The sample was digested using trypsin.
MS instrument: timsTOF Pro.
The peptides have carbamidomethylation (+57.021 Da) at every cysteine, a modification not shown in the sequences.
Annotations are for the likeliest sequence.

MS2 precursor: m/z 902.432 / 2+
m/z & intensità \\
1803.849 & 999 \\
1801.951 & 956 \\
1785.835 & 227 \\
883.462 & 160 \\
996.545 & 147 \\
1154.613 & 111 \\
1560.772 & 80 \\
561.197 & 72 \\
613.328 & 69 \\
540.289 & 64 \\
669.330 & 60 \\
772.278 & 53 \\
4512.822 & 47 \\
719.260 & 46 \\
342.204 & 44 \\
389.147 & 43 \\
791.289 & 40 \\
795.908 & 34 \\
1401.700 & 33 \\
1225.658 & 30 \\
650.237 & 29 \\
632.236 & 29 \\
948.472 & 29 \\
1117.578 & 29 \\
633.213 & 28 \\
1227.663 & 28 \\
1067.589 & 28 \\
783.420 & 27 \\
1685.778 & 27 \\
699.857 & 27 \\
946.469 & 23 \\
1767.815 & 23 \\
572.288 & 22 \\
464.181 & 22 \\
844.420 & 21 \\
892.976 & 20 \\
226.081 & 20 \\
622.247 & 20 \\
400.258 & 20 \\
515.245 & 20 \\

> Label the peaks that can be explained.
1803.85 parent+; 883.46 y7+; 996.55 y8+; 1154.61 y10+; 1560.77 y14+; 561.20 b5-H2O+; 613.33 y11++; 540.29 y4+; 669.33 y5+; 719.26 b7-H2O+; 389.15 b3-H2O+; 791.29 b8-NH3+; 1225.66 y11+; 650.24 b6+; 632.24 b6-H2O+; 633.21 b6-NH3+; 1067.59 y9+; 464.18 b4+; 226.08 b2-H2O+; 622.25 a6+

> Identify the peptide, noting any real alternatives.
ENYGDASAITLEHIDR (0.99)
Apparently also in the isolation window: LVEITEAVEKECPVGK, 2+, precursor 900.98. Ions: 342.20 b3+; 400.26 y4+; 946.47 y8+; 1401.70 b12+